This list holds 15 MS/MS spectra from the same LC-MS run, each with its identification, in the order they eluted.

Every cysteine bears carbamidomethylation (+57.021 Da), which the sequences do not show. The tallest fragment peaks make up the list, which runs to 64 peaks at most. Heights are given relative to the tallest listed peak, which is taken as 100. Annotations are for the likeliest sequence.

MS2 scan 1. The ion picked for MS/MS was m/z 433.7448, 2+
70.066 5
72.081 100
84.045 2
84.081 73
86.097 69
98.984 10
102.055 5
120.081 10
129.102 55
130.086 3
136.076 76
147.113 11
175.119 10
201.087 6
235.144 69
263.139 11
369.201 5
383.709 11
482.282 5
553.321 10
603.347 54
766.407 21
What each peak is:
175.119	y1+
369.201	y3+
482.282	y4+
553.321	y5+
201.087	b2+
102.055	a1+
84.045	immonium E-H2O
86.097	immonium L/I
Sequences that fit: {"EAIALHGR": "very high"}
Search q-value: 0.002
Neutral mass: 865.475 Da

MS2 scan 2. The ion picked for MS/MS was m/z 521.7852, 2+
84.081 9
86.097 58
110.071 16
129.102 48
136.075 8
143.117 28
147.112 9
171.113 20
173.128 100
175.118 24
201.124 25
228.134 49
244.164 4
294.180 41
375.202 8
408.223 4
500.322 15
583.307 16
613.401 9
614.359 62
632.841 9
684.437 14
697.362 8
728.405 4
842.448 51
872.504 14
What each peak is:
175.118	y1+
614.359	y6+
728.405	y7+
842.448	y8+
201.124	b2+
173.128	a2+
86.097	immonium L/I
Sequences that fit: {"TVNNPGALTR": "high"}
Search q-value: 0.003
Neutral mass: 1041.556 Da
Another precursor seems to contribute: VAGMAIAGKPK, charge 2, m/z 521.81; its peaks: y1+ 147.112, b2+ 171.113, b3+ 228.134, y2+ 244.164, y5+ 500.322, y6+ 613.401, y7+ 684.437, y9+ 872.504

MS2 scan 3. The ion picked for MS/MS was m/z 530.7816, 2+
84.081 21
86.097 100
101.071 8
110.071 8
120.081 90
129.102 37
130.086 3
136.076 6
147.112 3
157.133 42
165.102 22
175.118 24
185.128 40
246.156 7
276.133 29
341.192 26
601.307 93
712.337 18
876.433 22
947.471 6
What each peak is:
147.112	y1+
341.192	y3+
601.307	y5+
876.433	y7+
947.471	y8+
185.128	b2+
129.102	y1-H2O+
130.086	y1-NH3+
712.337	y6-NH3+
157.133	a2+
276.133	int(FQ)
84.081	immonium K-NH3
86.097	immonium L/I
101.071	immonium Q
110.071	immonium H
120.081	immonium F
136.076	immonium Y
Sequences that fit: {"LAFQPYHGK": "very high"}
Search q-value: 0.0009
Neutral mass: 1059.549 Da

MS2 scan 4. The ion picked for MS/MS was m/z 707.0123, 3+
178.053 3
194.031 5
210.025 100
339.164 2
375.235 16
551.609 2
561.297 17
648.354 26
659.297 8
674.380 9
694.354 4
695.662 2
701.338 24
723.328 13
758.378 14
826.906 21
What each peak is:
375.235	y3+
561.297	y5+
674.380	y6+
694.354	y12++
758.378	y13++
826.906	y14++
339.164	b3+
659.297	b11++
723.328	b12++
701.338	prec-NH3+++
Sequences that fit: {"(pyro)-QNLQHQDRDAQQIADISR": "high"}
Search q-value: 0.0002
Neutral mass: 2118.015 Da

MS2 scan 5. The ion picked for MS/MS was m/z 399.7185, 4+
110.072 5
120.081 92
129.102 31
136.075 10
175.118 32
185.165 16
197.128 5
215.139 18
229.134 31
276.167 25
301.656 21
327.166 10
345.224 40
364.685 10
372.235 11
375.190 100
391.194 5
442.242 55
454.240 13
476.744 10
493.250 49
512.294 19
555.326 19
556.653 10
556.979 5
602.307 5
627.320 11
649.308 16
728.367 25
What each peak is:
175.118	y1+
512.294	y4+
627.320	y5+
728.367	y6+
364.685	y6++
442.242	b4+
555.326	b5+
476.744	y8-H2O++
110.072	immonium H
Sequences that fit: {"GRVELAELTDSHIR": "high"}
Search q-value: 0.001
Neutral mass: 1594.845 Da

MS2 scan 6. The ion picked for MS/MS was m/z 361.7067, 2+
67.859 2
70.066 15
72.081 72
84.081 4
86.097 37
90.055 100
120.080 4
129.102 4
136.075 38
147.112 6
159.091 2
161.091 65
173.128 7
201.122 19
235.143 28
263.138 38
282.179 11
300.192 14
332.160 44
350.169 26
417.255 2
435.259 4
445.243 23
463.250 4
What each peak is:
90.055	y1+
161.091	y2+
263.138	b2+
350.169	b3+
463.250	b4+
332.160	b3-H2O+
445.243	b4-H2O+
235.143	a2+
435.259	a4+
173.128	int(SI-CO)
201.122	int(SI)
282.179	int(VSI-H2O)
300.192	int(VSI)
72.081	immonium V
86.097	immonium L/I
136.075	immonium Y
Sequences that fit: {"YVSIVAA": "very high"}
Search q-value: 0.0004
Neutral mass: 721.399 Da

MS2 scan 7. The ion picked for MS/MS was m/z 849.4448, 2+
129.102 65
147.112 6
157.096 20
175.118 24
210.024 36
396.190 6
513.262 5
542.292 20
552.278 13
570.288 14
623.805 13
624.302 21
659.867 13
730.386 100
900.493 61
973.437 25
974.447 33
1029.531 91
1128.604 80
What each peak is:
147.112	y1+
730.386	y6+
900.493	y8+
1029.531	y9+
1128.604	y10+
157.096	b2+
570.288	b7+
552.278	b7-H2O+
129.102	a2+
542.292	a7+
Sequences that fit: {"GVEGGGLVEGLPTHTFK": "high"}
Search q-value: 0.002
Neutral mass: 1696.875 Da

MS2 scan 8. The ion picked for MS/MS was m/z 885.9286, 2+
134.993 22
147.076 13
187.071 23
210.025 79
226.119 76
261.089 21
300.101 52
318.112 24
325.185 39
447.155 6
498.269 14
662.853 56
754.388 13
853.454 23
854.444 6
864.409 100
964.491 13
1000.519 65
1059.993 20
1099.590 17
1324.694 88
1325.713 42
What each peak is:
147.076	y1+
498.269	y4+
754.388	y6+
853.454	y7+
1000.519	y8+
1099.590	y9+
1324.694	y11+
662.853	y11++
187.071	b2+
318.112	b3+
447.155	b4+
300.101	b3-H2O+
226.119	int(PQ)
261.089	int(ME)
325.185	int(PQV)
Sequences that fit: {"EGMEPQVFVQQHTLQ": "very high"}
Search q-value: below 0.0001
Neutral mass: 1769.843 Da

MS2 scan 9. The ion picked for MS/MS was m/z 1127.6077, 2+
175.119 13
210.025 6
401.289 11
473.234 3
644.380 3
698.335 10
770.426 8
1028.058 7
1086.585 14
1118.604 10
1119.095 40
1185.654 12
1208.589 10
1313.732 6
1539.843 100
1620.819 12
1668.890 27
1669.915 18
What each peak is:
175.119	y1+
401.289	y3+
644.380	y6+
1086.585	y10+
1185.654	y11+
1313.732	y12+
1539.843	y14+
770.426	y14++
1668.890	y15+
473.234	b5+
698.335	b7-NH3+
1118.604	prec-H2O++
1119.095	prec-NH3++
Sequences that fit: {"SLGNTIEPEKVNNTLGADILR": "high"}
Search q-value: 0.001
Neutral mass: 2253.201 Da

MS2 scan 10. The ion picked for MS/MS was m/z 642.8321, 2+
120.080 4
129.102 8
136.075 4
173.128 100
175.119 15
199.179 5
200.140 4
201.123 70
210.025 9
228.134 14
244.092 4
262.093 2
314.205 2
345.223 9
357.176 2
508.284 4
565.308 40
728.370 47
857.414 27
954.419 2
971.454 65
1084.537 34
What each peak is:
175.119	y1+
345.223	y3+
508.284	y4+
565.308	y5+
728.370	y6+
857.414	y7+
971.454	y8+
1084.537	y9+
201.123	b2+
314.205	b3+
954.419	y8-NH3+
173.128	a2+
200.140	int(LN-CO)
228.134	int(LN)
244.092	int(NE)
357.176	int(LNE)
136.075	immonium Y
Sequences that fit: {"SLLNEYGYGLR": "very high"}
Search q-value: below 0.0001
Neutral mass: 1283.650 Da

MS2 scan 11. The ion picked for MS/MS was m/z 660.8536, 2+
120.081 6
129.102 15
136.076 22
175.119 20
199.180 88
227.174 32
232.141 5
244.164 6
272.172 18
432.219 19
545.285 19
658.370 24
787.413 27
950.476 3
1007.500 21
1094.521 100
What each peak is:
175.119	y1+
272.172	y2+
545.285	y4+
658.370	y5+
787.413	y6+
950.476	y7+
1007.500	y8+
1094.521	y9+
227.174	b2+
199.180	a2+
136.076	immonium Y
Sequences that fit: {"LLSGYEICIPR": "very high"}
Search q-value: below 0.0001
Neutral mass: 1319.693 Da

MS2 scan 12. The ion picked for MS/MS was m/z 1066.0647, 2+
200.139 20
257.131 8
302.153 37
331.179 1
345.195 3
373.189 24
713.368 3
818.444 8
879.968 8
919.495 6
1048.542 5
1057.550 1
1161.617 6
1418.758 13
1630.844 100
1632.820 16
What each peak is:
818.444	y7+
919.495	y8+
1048.542	y9+
1161.617	y10+
1418.758	y13+
1630.844	y15+
879.968	y16++
302.153	b3+
373.189	b4+
713.368	b7+
345.195	a4+
1057.550	prec-NH3++
200.139	int(AK)
331.179	int(MAK)
Sequences that fit: {"GLMAKPDGSIIETPITANFR": "high"}
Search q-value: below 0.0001
Neutral mass: 2130.115 Da

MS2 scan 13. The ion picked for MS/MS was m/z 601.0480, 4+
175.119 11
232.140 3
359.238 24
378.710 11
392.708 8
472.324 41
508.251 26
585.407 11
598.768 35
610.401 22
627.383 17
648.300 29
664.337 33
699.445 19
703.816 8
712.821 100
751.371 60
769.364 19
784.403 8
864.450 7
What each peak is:
175.119	y1+
232.140	y2+
508.251	y4+
664.337	y6+
751.371	y7+
864.450	y8+
598.768	b10++
648.300	b11++
712.821	b12++
769.364	b13++
703.816	b12-H2O++
Sequences that fit: {"HTTQRQEADEVEILSGVFEGR": "high"}
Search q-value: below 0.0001
Neutral mass: 2400.163 Da

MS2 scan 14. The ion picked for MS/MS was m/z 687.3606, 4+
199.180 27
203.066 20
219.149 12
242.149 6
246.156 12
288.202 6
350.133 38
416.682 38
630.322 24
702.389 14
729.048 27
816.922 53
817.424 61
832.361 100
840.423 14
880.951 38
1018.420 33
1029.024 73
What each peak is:
702.389	y12++
816.922	y15++
880.951	y17++
630.322	y18+++
1029.024	y20++
729.048	y21+++
203.066	b2+
350.133	b3+
817.424	y15++ isotope
Sequences that fit: {"SDFVIKPAQGAGGDGILVIADRFEDR": "high"}
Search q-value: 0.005
Neutral mass: 2745.413 Da

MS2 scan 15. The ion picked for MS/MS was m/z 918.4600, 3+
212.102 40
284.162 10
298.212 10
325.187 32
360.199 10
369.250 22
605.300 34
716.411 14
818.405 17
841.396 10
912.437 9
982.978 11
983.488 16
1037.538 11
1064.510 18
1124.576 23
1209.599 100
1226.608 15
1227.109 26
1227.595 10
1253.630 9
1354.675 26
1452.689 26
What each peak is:
360.199	y3+
841.396	y8+
912.437	y9+
1209.599	y12+
605.300	y12++
1452.689	y14+
982.978	y20++
1064.510	y21++
1226.608	y24++
284.162	b3-H2O+
212.102	int(PN)
325.187	int(PNI)
983.488	y20++ isotope
1227.109	y24++ isotope
Sequences that fit: {"TTVPNIYGAGDVIGWPSLASAAHDQGR": "high"}
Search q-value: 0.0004
Neutral mass: 2752.358 Da
Another precursor seems to contribute: AIIALTESGYTPLIMSR, charge 2, m/z 918.50; its peaks: b3+ 298.212, b4+ 369.250, y6+ 716.411, y9+ 1037.538, y10+ 1124.576, y12+ 1354.675

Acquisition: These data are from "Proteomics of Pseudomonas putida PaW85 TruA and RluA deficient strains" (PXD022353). The sample is from Pseudomonas putida KT2440. Sample conditions: strain: PaW85 (KT2440 isogenic); material: whole cells; genotype: rluA deletion; medium: M9 glucose + casamino acids; time: mid-log phase. Proteins were digested with trypsin. The instrument was LTQ Orbitrap XL.